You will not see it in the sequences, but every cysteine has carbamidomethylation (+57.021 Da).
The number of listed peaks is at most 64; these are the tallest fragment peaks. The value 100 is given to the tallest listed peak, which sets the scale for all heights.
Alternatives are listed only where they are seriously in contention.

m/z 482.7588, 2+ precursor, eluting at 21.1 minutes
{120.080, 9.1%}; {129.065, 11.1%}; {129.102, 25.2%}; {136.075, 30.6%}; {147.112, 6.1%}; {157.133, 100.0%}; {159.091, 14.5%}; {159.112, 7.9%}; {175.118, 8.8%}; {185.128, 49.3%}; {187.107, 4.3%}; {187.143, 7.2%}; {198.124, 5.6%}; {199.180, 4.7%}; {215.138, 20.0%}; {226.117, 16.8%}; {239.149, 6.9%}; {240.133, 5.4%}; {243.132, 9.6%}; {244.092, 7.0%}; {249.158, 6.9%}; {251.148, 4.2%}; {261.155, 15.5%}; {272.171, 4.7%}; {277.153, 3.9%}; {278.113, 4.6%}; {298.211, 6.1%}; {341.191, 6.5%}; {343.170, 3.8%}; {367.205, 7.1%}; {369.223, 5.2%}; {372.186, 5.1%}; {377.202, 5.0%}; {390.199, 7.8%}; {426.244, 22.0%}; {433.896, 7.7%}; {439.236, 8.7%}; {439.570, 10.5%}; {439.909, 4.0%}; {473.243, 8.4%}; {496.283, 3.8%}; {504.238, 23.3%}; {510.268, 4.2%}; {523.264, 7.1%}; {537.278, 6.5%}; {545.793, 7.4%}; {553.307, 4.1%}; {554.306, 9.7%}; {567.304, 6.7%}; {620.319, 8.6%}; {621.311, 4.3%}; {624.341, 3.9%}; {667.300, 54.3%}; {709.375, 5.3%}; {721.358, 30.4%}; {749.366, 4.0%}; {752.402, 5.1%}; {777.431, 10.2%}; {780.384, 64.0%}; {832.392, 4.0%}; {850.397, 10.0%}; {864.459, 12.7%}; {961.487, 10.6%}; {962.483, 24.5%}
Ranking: {"ALLYNENK": "secure, 99%"}
PTMs: none | Monoisotopic mass: 963.5025 Da | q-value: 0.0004 | Source protein: Regulator of microtubule dynamics protein 1 (sup-35, Q9XWK6) | Organism: Caenorhabditis elegans | Measured neutral mass: 963.503 Da
Assignments:
{120.080, 9.1%} "?"; {129.065, 11.1%} "?"; {129.102, 25.2%} "y1-H2O"; {136.075, 30.6%} "immonium Y"; {147.112, 6.1%} "y1"; {157.133, 100.0%} "a2"; {159.091, 14.5%} "?"; {159.112, 7.9%} "?"; {175.118, 8.8%} "?"; {185.128, 49.3%} "b2"; {187.107, 4.3%} "?"; {187.143, 7.2%} "?"; {198.124, 5.6%} "?"; {199.180, 4.7%} "?"; {215.138, 20.0%} "?"; {226.117, 16.8%} "?"; {239.149, 6.9%} "?"; {240.133, 5.4%} "?"; {243.132, 9.6%} "?"; {244.092, 7.0%} "NE internal"; {249.158, 6.9%} "LY-CO internal"; {251.148, 4.2%} "?"; {261.155, 15.5%} "y2"; {272.171, 4.7%} "?"; {277.153, 3.9%} "LY internal"; {278.113, 4.6%} "YN internal"; {298.211, 6.1%} "b3"; {341.191, 6.5%} "?"; {343.170, 3.8%} "?"; {367.205, 7.1%} "?"; {369.223, 5.2%} "?"; {372.186, 5.1%} "y3-H2O"; {377.202, 5.0%} "?"; {390.199, 7.8%} "y3"; {426.244, 22.0%} "?"; {433.896, 7.7%} "?"; {439.236, 8.7%} "?"; {439.570, 10.5%} "?"; {439.909, 4.0%} "?"; {473.243, 8.4%} "?"; {496.283, 3.8%} "?"; {504.238, 23.3%} "y4"; {510.268, 4.2%} "?"; {523.264, 7.1%} "?"; {537.278, 6.5%} "?"; {545.793, 7.4%} "?"; {553.307, 4.1%} "?"; {554.306, 9.7%} "?"; {567.304, 6.7%} "?"; {620.319, 8.6%} "?"; {621.311, 4.3%} "?"; {624.341, 3.9%} "?"; {667.300, 54.3%} "y5"; {709.375, 5.3%} "?"; {721.358, 30.4%} "?"; {749.366, 4.0%} "?"; {752.402, 5.1%} "?"; {777.431, 10.2%} "?"; {780.384, 64.0%} "y6"; {832.392, 4.0%} "?"; {850.397, 10.0%} "?"; {864.459, 12.7%} "?"; {961.487, 10.6%} "?"; {962.483, 24.5%} "?"

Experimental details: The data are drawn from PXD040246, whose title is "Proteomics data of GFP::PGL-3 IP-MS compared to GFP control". The sample analysed here came from Caenorhabditis elegans. The sample: material: embryos; treatment: heat stress (26 °C); extract: GFP-Trap immunoprecipitation. Protein digestion was performed with trypsin. Mass spectrometer Orbitrap Exploris 480, fragmentation HCD.